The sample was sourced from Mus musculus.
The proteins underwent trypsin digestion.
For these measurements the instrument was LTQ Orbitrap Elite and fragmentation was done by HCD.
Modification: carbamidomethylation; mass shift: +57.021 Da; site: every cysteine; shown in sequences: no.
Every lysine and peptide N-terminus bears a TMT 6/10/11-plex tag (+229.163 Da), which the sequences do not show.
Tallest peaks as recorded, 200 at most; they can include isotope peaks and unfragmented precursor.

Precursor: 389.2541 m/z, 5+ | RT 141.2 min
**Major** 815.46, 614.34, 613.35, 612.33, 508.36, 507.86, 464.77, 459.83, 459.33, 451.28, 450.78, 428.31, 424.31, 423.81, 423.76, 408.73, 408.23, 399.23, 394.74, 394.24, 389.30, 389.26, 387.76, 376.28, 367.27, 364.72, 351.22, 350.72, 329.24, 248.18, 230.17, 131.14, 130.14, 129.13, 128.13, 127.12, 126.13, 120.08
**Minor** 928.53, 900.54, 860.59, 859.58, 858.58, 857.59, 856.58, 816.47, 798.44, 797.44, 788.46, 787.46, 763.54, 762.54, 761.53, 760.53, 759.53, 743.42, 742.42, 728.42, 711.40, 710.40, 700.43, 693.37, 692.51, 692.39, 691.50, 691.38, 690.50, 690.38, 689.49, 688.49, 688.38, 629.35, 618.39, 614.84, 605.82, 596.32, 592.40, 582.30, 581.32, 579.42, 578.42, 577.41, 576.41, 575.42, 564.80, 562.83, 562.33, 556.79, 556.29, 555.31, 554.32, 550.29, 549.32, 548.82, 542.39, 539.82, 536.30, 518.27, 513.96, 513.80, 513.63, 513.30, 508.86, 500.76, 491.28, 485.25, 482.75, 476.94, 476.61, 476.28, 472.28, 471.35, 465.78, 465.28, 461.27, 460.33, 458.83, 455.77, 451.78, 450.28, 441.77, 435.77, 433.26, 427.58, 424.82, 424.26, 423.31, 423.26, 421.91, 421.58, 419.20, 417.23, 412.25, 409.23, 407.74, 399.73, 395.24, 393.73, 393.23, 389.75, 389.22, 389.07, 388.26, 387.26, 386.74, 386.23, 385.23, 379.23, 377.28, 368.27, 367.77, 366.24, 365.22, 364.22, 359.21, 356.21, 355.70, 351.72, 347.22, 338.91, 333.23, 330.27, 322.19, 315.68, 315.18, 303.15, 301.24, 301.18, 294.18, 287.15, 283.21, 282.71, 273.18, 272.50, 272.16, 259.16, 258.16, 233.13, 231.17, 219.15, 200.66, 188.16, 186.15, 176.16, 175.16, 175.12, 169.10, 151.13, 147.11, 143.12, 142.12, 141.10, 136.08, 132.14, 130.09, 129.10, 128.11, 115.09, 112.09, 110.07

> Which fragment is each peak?
112.09 (imm(R-NH3)), 126.13 (reporter), 127.12 (reporter), 128.13 (reporter), 129.13 (reporter), 130.14 (reporter), 131.14 (reporter), 132.14 (reporter 13C), 230.17 (intact tag), 231.17 (intact tag 13C), 258.16 (b_2++), 315.18 (b_4++), 315.68 (b_4++ 13C), 338.91 (y_5+++), 359.21 (b_1+), 364.72 (b_5++), 365.22 (b_5++ 13C), 367.27 (y_2++), 367.77 (y_2++ 13C), 368.27 (y_2++ 13C2), 376.28 (y_1+), 377.28 (y_1+ 13C), 389.26 (prec^5), 399.23 (b_6-H2O++), 399.73 (b_6-H2O++ 13C), 408.23 (b_6++), 408.73 (b_6++ 13C), 409.23 (b_6++ 13C2), 423.81 (y_3++), 424.31 (y_3++ 13C), 424.82 (y_3++ 13C2), 455.77 (b_7-H2O++), 459.33 (y_4++), 459.83 (y_4++ 13C), 460.33 (y_4++ 13C2), 464.77 (b_7++), 465.28 (b_7++ 13C), 465.78 (b_7++ 13C2), 507.86 (y_5++), 508.36 (y_5++ 13C), 508.86 (y_5++ 13C2), 513.30 (b_8++), 513.80 (b_8++ 13C), 539.82 (b_9-H2O++), 542.39 (int(ALK)), 548.82 (b_9++), 549.32 (b_9++ 13C), 554.32 (b_3-H2O+), 555.31 (b_3-NH3+), 612.33 (b_4-NH3+), 629.35 (b_4+), 728.42 (b_5+), 787.46 (a_6+), 788.46 (a_6+ 13C), 797.44 (b_6-H2O+), 798.44 (b_6-NH3+), 815.46 (b_6+), 816.47 (b_6+ 13C)

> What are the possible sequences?
ERGGVSLPALKK (99%)